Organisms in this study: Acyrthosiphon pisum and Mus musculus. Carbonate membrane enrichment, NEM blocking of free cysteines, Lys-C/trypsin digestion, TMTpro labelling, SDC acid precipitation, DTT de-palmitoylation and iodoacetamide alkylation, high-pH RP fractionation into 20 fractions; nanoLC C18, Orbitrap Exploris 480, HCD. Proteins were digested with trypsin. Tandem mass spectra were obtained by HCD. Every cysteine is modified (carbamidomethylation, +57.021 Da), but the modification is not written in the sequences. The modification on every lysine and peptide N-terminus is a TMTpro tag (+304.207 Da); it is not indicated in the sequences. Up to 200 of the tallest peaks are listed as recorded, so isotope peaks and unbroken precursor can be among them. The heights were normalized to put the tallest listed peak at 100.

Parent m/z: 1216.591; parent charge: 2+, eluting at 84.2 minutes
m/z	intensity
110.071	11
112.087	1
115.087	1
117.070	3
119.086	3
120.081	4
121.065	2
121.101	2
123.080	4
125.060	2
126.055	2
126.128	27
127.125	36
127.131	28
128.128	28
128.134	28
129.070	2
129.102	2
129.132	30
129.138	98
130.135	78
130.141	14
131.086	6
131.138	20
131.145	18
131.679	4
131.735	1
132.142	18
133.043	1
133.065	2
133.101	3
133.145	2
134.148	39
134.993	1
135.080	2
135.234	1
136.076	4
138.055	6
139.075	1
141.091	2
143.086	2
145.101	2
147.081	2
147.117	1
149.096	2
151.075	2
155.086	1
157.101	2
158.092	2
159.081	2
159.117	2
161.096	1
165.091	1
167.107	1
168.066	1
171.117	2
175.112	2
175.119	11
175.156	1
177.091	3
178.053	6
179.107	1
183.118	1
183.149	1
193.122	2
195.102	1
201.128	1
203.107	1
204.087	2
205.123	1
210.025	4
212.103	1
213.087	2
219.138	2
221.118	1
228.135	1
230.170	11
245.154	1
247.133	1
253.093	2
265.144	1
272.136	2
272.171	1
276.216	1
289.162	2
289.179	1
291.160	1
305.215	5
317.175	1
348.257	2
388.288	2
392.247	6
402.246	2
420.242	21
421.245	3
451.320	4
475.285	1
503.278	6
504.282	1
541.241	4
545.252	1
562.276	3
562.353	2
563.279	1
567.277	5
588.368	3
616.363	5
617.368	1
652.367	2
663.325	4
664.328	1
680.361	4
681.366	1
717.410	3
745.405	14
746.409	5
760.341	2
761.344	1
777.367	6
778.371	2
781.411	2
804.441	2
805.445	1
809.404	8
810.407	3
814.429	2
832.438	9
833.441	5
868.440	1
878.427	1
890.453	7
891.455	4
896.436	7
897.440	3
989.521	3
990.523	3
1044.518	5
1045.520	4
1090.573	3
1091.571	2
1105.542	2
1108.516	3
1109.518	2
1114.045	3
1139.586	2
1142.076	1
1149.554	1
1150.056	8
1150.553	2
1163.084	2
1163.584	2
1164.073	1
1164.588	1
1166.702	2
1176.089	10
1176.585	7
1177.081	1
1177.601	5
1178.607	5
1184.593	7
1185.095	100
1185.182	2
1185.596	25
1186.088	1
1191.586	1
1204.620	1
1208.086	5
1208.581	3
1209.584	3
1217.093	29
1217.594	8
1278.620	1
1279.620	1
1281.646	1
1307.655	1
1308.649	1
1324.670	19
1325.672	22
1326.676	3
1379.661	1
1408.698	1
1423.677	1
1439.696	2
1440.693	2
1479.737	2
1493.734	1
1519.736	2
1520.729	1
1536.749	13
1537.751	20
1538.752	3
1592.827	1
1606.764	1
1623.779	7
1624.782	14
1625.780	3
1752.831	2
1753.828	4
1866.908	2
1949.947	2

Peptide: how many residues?
18 amino acid residues.

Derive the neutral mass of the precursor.
M = (m/z − 1.00728) × 2 = 2431.167 Da.

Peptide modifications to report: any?
Yes, the peptide has oxidation on M2.

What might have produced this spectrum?
DM[Oxidation]LESPDFSTVLNTCLNR (prob. 99%)

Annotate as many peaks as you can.
| m/z | ion |
|---|---|
| 175.12 | y1 |
| 289.16 | y2 |
| 402.25 | y3 |
| 562.28 | y4 |
| 663.33 | y5 |
| 777.37 | y6 |
| 890.45 | y7 |
| 989.52 | y8 |
| 1090.57 | y9 |
| 1324.67 | y11 |
| 1439.70 | y12 |
| 1536.75 | y13 |
| 1623.78 | y14 |
| 1752.83 | y15 |
| 420.24 | b1 |
| 567.28 | b2 |
| 680.36 | b3 |
| 809.40 | b4 |
| 896.44 | b5 |
| 1108.52 | b7 |
| 158.09 | y1-NH3 |
| 272.14 | y2-NH3 |
| 545.25 | y4-NH3 |
| 760.34 | y6-NH3 |
| 1519.74 | y13-NH3 |
| 1606.76 | y14-NH3 |
| 503.28 | b2-CH4SO |
| 616.36 | b3-CH4SO |
| 745.41 | b4-CH4SO |
| 832.44 | b5-CH4SO |
| 878.43 | b5-H2O |
| 1044.52 | b7-CH4SO |
| 1191.59 | b8-CH4SO |
| 1278.62 | b9-CH4SO |
| 1379.66 | b10-CH4SO |
| 392.25 | a1 |
| 652.37 | a3 |
| 781.41 | a4 |
| 868.44 | a5 |
| 1184.59 | p-CH4SO 2+ |
| 1208.09 | p-NH3 2+ |
| 112.09 | imm(R-NH3) |
| 120.08 | imm(F) |
| 133.04 | imm(C(cam)) |
| 305.22 | whole tag |
| 126.13 | tag reporter |
| 127.13 | tag reporter |
| 127.13 | tag reporter |
| 128.13 | tag reporter |
| 128.13 | tag reporter |
| 129.13 | tag reporter |
| 129.14 | tag reporter |
| 130.14 | tag reporter |
| 130.14 | tag reporter |
| 131.14 | tag reporter |
| 131.15 | tag reporter |
| 132.14 | tag reporter |
| 133.15 | tag reporter |
| 134.15 | tag reporter |
| 421.25 | b1 isotope |
| 504.28 | b2-CH4SO isotope |
| 563.28 | y4 isotope |
| 617.37 | b3-CH4SO isotope |
| 664.33 | y5 isotope |
| 681.37 | b3 isotope |
| 746.41 | b4-CH4SO isotope |
| 761.34 | y6-NH3 isotope |
| 778.37 | y6 isotope |
| 810.41 | b4 isotope |
| 833.44 | b5-CH4SO isotope |
| 891.46 | y7 isotope |
| 897.44 | b5 isotope |
| 990.52 | y8 isotope |
| 1045.52 | b7-CH4SO isotope |
| 1091.57 | y9 isotope |
| 1109.52 | b7 isotope |
| 1208.58 | p-NH3 2+ isotope |
| 1279.62 | b9-CH4SO isotope |
| 1325.67 | y11 isotope |
| 1326.68 | y11 2nd isotope |
| 1440.69 | y12 isotope |
| 1520.73 | y13-NH3 isotope |
| 1537.75 | y13 isotope |
| 1538.75 | y13 2nd isotope |

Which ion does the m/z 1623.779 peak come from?
The signal at m/z 1623.779 is annotated y14: the last 14 residues (SPDFSTVLNTCLNR), charge 1+.

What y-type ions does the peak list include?
y1, y2, y3, y4, y5, y6, y7, y8, y9, y11, y12, y13, y14 and y15.